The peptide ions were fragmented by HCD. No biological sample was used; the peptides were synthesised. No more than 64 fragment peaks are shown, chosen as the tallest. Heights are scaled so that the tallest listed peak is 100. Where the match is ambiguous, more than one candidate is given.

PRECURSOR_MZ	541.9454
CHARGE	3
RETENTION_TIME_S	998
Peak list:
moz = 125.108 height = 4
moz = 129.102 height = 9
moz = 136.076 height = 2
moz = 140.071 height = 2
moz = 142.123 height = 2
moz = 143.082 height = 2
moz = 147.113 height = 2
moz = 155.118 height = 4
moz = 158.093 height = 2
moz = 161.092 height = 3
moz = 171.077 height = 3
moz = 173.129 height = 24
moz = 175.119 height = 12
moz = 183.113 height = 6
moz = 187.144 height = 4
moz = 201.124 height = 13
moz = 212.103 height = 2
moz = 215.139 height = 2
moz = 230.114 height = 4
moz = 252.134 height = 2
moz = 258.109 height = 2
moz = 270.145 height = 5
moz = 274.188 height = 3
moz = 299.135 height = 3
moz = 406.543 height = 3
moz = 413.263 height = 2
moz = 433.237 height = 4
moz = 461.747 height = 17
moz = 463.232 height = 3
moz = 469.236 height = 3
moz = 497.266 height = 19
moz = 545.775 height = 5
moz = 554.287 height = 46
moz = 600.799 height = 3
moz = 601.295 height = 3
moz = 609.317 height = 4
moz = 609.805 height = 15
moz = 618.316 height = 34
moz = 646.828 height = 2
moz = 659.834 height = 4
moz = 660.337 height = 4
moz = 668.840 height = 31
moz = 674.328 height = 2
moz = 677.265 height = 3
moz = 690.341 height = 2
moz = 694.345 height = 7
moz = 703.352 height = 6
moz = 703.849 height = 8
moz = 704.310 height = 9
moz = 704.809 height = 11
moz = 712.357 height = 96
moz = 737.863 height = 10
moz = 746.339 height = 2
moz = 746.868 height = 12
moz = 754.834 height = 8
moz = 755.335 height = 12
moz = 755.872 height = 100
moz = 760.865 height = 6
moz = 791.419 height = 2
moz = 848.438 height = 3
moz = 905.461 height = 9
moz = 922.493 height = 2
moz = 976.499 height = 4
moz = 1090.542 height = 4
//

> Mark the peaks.
y1 = 175.119, y2 = 274.188, y7++ = 433.237, y8 = 922.493, y8++ = 461.747, y9++ = 497.266, y10++ = 554.287, y11++ = 618.316, y12++ = 668.840, y13++ = 712.357, y14++ = 755.872, b2 = 201.124, y1-NH3 = 158.093, y3-NH3 = 413.263, y6-NH3 = 791.419, y7-NH3 = 848.438, y8-NH3 = 905.461, y9-NH3 = 976.499, y10-NH3 = 1090.542, y10-NH3++ = 545.775, y11-H2O++ = 609.317, y11-NH3++ = 609.805, y12-H2O++ = 659.834, y13-H2O++ = 703.352, y13-NH3++ = 703.849, y14-H2O++ = 746.868, b2-H2O = 183.113, b3-H2O = 270.145, a2 = 173.129, int. TQ-H2O = 212.103, int. TQ = 230.114, imm(Y) = 136.076, y12-H2O++ 13C = 660.337

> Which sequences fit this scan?
LSSTQNAGGSYQRVR
Conf.: almost certain
Could also be: n/a

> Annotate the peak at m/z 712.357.
The peak at m/z 712.357 comes from y13++, that is, the last 13 residues (STQNAGGSYQRVR), charge 2+.